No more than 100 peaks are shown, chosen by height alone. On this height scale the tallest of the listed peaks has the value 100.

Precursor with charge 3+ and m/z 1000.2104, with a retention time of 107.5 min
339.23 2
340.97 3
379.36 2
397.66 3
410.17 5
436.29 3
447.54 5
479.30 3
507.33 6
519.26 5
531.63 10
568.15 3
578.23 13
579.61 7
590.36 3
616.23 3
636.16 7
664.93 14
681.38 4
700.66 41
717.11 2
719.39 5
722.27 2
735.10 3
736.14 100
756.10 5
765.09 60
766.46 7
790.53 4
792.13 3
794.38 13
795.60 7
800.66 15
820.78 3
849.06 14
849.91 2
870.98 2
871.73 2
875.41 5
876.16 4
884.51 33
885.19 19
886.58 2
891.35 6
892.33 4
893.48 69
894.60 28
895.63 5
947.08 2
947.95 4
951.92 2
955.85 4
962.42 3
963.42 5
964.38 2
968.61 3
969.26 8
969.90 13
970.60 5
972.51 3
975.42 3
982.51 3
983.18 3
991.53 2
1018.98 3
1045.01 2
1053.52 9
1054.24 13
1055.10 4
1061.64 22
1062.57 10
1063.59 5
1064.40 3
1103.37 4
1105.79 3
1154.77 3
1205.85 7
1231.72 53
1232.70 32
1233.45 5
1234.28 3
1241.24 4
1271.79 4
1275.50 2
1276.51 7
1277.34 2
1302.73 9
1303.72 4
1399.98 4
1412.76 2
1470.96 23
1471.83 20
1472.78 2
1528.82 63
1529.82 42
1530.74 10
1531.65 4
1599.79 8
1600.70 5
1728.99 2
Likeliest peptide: (+229.16)-SHNLLVPAPLGAAPEAPATATAEAATATR
Estimated confidence: 0.99
Other possibilities: none
Chemical formula: C128[13C]4H217N36[15N]O42; Calculated monoisotopic mass: 2997.6086 Da; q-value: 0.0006; Protein's organism: Paratrimastix pyriformis; Observed mass: 2997.609 Da; Termini: one end was not made by the enzyme; Order taken from the database: S1-L4, P7-A8, P9-L10, P14-E15, P17-A18, A25-T28
Labelled peaks: 436.29 is b2-H2O+ | 519.26 is y5+ | 531.63 is b8++ | 590.36 is y6+ | 664.93 is b11++ | 681.38 is b4+ | 700.66 is b12++ | 719.39 is y7+ | 736.14 is b13++ | 765.09 is y16++ | 790.53 is y8+ | 794.38 is b5+ | 800.66 is y17++ | 849.06 is b15++ | 884.51 is b16++ | 891.35 is y9+ | 892.33 is y9+ isotope | 893.48 is b6+ | 894.60 is b6+ isotope | 962.42 is y10+ | 968.61 is b18++ | 969.90 is y21++ | 1053.52 is y23++ | 1061.64 is b8+ | 1062.57 is b8+ isotope | 1231.72 is y13+ | 1232.70 is y13+ isotope | 1271.79 is b10+ | 1302.73 is y14+ | 1303.72 is y14+ isotope | 1399.98 is b12+ | 1412.76 is b28++ | 1470.96 is b13+ | 1471.83 is b13+ isotope | 1528.82 is y16+ | 1529.82 is y16+ isotope | 1599.79 is y17+ | 1600.70 is y17+ isotope

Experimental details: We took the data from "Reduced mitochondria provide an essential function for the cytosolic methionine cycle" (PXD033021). The material is from Paratrimastix pyriformis. The sample: material: cells; tmt channels: differential centrifugation subcellular fractions (LOPIT). Digest: trypsin. Spectra were recorded on Orbitrap Fusion using CID fragmentation. MS2 resolution: low (0.5 m/z tolerance).